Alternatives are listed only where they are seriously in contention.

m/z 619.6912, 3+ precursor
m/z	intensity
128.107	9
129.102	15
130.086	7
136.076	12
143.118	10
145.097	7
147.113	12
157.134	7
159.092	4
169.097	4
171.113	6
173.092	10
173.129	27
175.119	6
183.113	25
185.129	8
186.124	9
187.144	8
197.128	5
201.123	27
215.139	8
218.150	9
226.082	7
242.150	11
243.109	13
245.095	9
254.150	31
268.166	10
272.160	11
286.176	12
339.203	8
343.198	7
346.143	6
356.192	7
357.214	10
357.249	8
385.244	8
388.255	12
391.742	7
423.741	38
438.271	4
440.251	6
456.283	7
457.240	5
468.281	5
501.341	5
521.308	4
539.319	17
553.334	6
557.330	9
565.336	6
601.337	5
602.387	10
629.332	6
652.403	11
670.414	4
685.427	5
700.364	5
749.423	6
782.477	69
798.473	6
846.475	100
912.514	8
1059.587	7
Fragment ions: 147.113 = y1, 218.150 = y2, 388.255 = y4, 501.341 = y5, 602.387 = y6, 749.423 = y7, 846.475 = y8, 423.741 = y8++, 1059.587 = y10, 201.123 = b2, 272.160 = b3, 385.244 = b4, 456.283 = b5, 557.330 = b6, 670.414 = b7, 798.473 = b8, 912.514 = b9, 129.102 = y1-H2O, 130.086 = y1-NH3, 685.427 = y7-CH4SO, 782.477 = y8-CH4SO, 391.742 = y8-CH4SO++, 183.113 = b2-H2O, 254.150 = b3-H2O, 438.271 = b5-H2O, 539.319 = b6-H2O, 652.403 = b7-H2O, 173.129 = a2, 357.249 = a4, 143.118 = int LG-CO, 145.097 = int TA-CO, 157.134 = int AL-CO, 171.113 = int LG, 173.092 = int TA, 185.129 = int AL, 187.144 = int TL-CO, 197.128 = int VP, 215.139 = int TL, 242.150 = int LQ, 243.109 = int QN, 245.095 = int PM[Oxidation], 268.166 = int TAL-H2O, 286.176 = int TAL, 343.198 = int TLQ, 346.143 = int PM[Oxidation]T, 356.192 = int LQN, 357.214 = int TALA, 457.240 = int TLQN, 629.332 = int PM[Oxidation]TLGL
Possible sequences:
1. VTALATLQNVPM[Oxidation]TLGLAK: 99%
Modifications: oxidation on M12; Chemical formula: C82H145N21O25S; Explained intensity: 88%; Bond coverage: 15 of 17; Source protein: Chromosomal replication initiator protein DnaA (dnaA, B5Y6N7); Species: Coprothermobacter proteolyticus; Measured neutral mass: 1856.052 Da

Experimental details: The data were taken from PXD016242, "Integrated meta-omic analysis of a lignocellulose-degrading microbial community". Digestion protease: trypsin. Measured on Q Exactive (HCD).